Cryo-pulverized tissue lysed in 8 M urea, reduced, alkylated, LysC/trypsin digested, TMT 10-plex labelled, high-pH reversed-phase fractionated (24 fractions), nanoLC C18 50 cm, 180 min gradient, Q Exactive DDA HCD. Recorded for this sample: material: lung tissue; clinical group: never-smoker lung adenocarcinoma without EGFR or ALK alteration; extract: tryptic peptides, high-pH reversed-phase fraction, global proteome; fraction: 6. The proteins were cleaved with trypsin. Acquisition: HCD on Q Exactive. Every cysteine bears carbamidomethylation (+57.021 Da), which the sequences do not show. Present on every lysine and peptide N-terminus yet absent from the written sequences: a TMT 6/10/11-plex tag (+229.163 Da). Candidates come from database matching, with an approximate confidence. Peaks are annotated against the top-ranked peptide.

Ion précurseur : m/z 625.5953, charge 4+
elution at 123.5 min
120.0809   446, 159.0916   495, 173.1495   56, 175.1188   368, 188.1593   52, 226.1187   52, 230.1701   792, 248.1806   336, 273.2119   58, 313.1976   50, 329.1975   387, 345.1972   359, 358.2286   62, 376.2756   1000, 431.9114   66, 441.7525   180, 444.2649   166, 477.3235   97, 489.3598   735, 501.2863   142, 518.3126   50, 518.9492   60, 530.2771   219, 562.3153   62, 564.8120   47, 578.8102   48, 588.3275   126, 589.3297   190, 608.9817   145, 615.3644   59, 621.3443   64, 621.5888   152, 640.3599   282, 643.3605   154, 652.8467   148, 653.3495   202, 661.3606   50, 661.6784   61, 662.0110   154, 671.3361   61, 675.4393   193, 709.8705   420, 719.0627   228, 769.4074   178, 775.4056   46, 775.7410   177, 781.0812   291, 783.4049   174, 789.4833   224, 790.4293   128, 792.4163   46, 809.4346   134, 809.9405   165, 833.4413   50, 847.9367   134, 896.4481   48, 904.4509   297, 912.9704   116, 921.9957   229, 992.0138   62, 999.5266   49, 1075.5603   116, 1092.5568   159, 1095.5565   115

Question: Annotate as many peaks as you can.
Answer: 120.08 = immonium F | 159.09 = immonium W | 226.12 = int. PQ | 230.17 = intact tag | 313.20 = int. VGR | 329.20 = b4++ | 345.20 = b1 | 376.28 = y1 | 441.75 = b6++ | 444.26 = b2 | 489.36 = y2 | 501.29 = b3 | 588.33 = b9-NH3++ | 608.98 = b14+++ | 621.34 = parent-NH3++++ | 640.36 = b4-NH3 | 652.85 = b10-NH3++ | 653.35 = b10-NH3++ 13C | 661.36 = b10++ | 675.44 = y3 | 709.87 = b11-NH3++ | 719.06 = y16+++ | 783.40 = b12-NH3++ | 789.48 = y4 | 809.43 = y11++ | 809.94 = y11++ 13C | 904.45 = b14-NH3++ | 912.97 = b14++ | 922.00 = y13++

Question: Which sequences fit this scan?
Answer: DVGRPQPGRENFQNWLK, secure, 99%

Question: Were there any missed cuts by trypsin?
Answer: Number missed: 1, directly after R9.

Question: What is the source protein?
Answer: Transgelin-2 (TAGLN2, P37802), residues 41 to 57.